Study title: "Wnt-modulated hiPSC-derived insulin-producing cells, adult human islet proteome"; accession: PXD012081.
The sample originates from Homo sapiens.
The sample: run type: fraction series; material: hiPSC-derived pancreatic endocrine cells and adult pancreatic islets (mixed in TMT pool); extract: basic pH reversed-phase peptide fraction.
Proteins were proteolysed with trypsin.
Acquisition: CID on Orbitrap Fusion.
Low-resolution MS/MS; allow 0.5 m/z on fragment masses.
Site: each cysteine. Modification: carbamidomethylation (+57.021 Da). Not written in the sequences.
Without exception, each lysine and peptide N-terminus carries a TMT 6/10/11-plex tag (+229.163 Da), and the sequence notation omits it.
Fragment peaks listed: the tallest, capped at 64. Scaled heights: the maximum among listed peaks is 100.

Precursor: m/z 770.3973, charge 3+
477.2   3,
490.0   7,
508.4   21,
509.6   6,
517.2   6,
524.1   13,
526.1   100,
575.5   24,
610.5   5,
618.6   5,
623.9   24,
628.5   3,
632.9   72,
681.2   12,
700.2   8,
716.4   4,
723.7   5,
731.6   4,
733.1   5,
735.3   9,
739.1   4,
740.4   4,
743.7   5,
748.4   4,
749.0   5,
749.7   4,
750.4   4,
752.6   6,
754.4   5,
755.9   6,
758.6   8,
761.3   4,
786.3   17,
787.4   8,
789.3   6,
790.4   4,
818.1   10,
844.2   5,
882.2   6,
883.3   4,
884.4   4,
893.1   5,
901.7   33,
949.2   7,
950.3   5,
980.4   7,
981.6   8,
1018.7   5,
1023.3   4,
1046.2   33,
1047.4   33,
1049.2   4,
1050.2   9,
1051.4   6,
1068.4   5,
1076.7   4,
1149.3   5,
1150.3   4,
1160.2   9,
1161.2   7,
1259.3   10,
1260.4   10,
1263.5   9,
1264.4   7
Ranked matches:
  RSFITTDVNPYYDSFVR | near certain
PTMs: only the fixed ones
Monoisotopic mass: 2308.1691 Da
Share of listed intensity explained: 48%
Bonds covered: 7 of 16
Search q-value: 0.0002
Protein match: Leucine--tRNA ligase, cytoplasmic (LARS1, Q9P2J5)
Position in protein: 203-219
Residues whose order the peaks leave open: R1-I4, T5-D7, Y12-D13, S14-R17
Identified fragments:
526.1 → b7^2
1046.2 → y8
901.7 → b13^2
575.5 → b8^2
786.3 → y6
524.1 → y8^2
681.2 → b10^2
1259.3 → y10
1263.5 → b9
1160.2 → y9
1050.2 → b7
787.4 → y6 M+1
1161.2 → y9 M+1
949.2 → y7
1264.4 → b9 M+1
490.0 → y4-18
1051.4 → b7 M+1
733.1 → b4
950.3 → y7 M+1
1149.3 → b8
1150.3 → b8 M+1